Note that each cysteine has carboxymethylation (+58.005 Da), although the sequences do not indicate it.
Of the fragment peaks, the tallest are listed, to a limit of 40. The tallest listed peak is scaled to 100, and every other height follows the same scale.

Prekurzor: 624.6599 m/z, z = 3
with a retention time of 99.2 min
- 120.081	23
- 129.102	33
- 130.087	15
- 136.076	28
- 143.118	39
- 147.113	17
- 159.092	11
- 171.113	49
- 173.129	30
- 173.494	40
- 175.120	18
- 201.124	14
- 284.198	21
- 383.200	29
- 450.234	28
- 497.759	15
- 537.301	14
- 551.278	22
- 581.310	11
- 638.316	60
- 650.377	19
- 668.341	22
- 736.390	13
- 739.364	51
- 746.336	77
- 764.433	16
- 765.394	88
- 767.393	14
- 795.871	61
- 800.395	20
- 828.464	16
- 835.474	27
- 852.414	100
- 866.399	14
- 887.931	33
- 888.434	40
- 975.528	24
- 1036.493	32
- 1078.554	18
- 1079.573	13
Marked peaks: [(175.120, "y1"), (581.310, "y5"), (668.341, "y6"), (765.394, "y7"), (383.200, "y7²⁺"), (975.528, "y9"), (800.395, "b8"), (497.759, "b10²⁺"), (767.393, "b16-NH3²⁺"), (120.081, "F immonium")]
Shortlist: {"SKDAPPFGPPIPSGTTFR": "90%"}
Modified residues: none
Chemical formula: C86H130N22O25
Calculated mass: 1870.9577 Da
Error: +0.1 ppm
Matched intensity: 22%
Backbone bonds with an ion: 7 of 17
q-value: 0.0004
Measured neutral mass: 1870.958 Da

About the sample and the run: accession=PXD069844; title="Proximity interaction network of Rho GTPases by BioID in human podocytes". The specimen is from Homo sapiens. Experimental condition: material: immortalized podocytes, streptavidin pulldown; treatment: BioID bait Rac1; genotype: wild type. Enzyme used for proteolysis: trypsin. The experiment used Orbitrap Fusion as its mass spectrometer.